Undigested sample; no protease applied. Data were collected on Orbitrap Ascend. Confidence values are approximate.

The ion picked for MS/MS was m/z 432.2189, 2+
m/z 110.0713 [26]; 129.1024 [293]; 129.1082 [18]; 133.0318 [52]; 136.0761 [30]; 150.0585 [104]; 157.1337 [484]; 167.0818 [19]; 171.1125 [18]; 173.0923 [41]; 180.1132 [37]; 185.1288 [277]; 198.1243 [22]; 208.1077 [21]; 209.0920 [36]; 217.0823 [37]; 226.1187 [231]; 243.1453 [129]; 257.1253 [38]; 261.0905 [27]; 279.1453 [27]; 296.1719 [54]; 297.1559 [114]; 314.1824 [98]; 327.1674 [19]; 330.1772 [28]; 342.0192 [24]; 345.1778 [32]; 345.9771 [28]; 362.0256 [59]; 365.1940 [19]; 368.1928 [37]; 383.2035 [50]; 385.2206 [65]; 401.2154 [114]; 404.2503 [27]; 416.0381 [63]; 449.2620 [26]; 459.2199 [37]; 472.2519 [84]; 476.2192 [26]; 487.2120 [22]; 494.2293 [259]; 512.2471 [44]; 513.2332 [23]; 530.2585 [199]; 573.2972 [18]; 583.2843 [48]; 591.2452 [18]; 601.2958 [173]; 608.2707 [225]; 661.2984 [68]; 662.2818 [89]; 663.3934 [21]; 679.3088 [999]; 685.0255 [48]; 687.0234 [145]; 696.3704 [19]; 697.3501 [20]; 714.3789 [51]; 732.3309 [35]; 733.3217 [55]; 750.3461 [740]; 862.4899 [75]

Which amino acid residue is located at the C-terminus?
Methionine, written M.

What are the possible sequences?
LAANKSEM
Posterior probability: 0.99
Competing matches: none

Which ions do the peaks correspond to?
150.0585 [y(1)] | 157.1337 [a(2)] | 185.1288 [b(2)] | 217.0823 [internal SE] | 243.1453 [internal NK] | 257.1253 [internal AAN] | 261.0905 [y(2)-H2O] | 314.1824 [internal ANK] | 327.1674 [internal KSE-H2O] | 330.1772 [internal NKS] | 345.1778 [internal KSE] | 385.2206 [internal AANK] | 401.2154 [internal ANKS] | 459.2199 [internal NKSE] | 476.2192 [y(4)-H2O] | 494.2293 [y(4)] | 591.2452 [y(5)-NH3] | 608.2707 [y(5)] | 661.2984 [y(6)-H2O] | 662.2818 [y(6)-NH3] | 679.3088 [y(6)] | 696.3704 [b(7)-H2O] | 697.3501 [b(7)-NH3] | 714.3789 [b(7)] | 732.3309 [y(7)-H2O] | 733.3217 [y(7)-NH3] | 750.3461 [y(7)]